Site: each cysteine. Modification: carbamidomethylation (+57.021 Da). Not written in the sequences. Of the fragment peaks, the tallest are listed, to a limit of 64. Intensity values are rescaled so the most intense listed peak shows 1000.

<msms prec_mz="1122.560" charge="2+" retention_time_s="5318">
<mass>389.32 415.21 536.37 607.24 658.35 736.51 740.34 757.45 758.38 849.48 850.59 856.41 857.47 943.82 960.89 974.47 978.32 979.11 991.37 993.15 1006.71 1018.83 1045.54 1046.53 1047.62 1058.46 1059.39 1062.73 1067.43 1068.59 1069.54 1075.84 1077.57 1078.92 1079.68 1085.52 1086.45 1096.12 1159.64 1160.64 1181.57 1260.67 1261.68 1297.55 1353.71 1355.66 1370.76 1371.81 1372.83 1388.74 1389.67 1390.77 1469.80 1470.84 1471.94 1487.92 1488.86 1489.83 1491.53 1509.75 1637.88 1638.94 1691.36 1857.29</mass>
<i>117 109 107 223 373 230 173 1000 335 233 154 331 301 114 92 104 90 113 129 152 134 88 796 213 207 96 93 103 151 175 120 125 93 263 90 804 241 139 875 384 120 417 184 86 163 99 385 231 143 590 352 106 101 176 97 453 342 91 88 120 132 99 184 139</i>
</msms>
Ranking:
1. [+27.9949]-GSLEDQVVQTNPVLEAFGNAK - 85%
2. none of these - 15%
Mods: formylation on the N-terminus | Elemental formula: C97H154N26O35 | Explained intensity: 70% | Cleavages seen: 12 of 20 | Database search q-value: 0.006 | Observed mass: 2243.105 Da | Order taken from the database: G1-E4, D5-Q6, P12-V13, G18-K21
Fragment assignments: y4 = 389.32, y5 = 536.37, y6 = 607.24, y7 = 736.51, y8 = 849.48, y10 = 1045.54, y11 = 1159.64, y12 = 1260.67, y13 = 1388.74, y14 = 1487.92, b4 = 415.21, b6 = 658.35, b7 = 757.45, b8 = 856.41, b10 = 1085.52, b15 = 1637.88, y14-H2O = 1469.80, y14-NH3 = 1470.84, b7-NH3 = 740.34, b10-H2O = 1067.43, b10-NH3 = 1068.59, b11-H2O = 1181.57, b7+i = 758.38, y8+i = 850.59, y10+i = 1046.53, b10-NH3+i = 1069.54, b10+i = 1086.45, y11+i = 1160.64, y12+i = 1261.68, y13+i = 1389.67, y14-NH3+i = 1471.94, y14+i = 1488.86, b15+i = 1638.94

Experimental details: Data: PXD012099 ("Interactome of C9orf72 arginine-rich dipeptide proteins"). The origin of the sample is Drosophila melanogaster. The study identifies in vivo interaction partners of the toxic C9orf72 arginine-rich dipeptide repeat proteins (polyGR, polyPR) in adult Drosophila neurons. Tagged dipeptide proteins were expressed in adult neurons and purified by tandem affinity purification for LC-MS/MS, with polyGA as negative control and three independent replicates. Conditions of this sample: material: brain (adult neurons); genotype: elavGS-driven polyPR (90-100 repeats) with GSTAP tag; treatment: bait: polyPR; extract: tandem affinity purification (GSTAP). Proteins were cut into peptides with trypsin. The measurements used LTQ Orbitrap Velos as the mass spectrometer and CID for fragmentation. Fragment tolerance: 0.5 m/z.